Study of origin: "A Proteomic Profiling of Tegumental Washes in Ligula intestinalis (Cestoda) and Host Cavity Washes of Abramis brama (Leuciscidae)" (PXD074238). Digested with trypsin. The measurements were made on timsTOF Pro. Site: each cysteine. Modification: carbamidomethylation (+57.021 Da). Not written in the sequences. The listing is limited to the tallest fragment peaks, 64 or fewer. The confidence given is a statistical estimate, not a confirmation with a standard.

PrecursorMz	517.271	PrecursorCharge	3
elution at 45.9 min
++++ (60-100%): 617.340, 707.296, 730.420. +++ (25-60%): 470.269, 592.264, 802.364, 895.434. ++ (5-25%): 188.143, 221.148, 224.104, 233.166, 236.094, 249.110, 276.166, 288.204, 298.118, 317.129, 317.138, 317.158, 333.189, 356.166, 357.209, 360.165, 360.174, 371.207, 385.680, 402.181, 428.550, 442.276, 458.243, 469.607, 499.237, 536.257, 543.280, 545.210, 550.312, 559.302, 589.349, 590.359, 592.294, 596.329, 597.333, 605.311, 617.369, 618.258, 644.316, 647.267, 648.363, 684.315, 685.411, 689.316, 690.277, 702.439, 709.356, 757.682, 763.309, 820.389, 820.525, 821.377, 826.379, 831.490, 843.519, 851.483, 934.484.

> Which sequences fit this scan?
1. RDVVFLLDGSDGTR 0.99

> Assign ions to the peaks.
b5 (617.340); y7 (707.296); b6 (730.420); y6 (592.264); b4 (470.269); y8-H2O (802.364); y3 (333.189); a4 (442.276); a5 (589.349); y8-NH3²⁺ (402.181); y8 (820.389); b7 (843.519); b6-NH3²⁺ (357.209); b3 (371.207); y7-NH3 (690.277); y2 (276.166); b10-NH3²⁺ (543.280)

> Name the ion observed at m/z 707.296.
Identity of m/z 707.296: y7 - the last 7 residues (DGSDGTR), charge 1+.

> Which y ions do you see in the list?
y2, y3, y6, y7 and y8.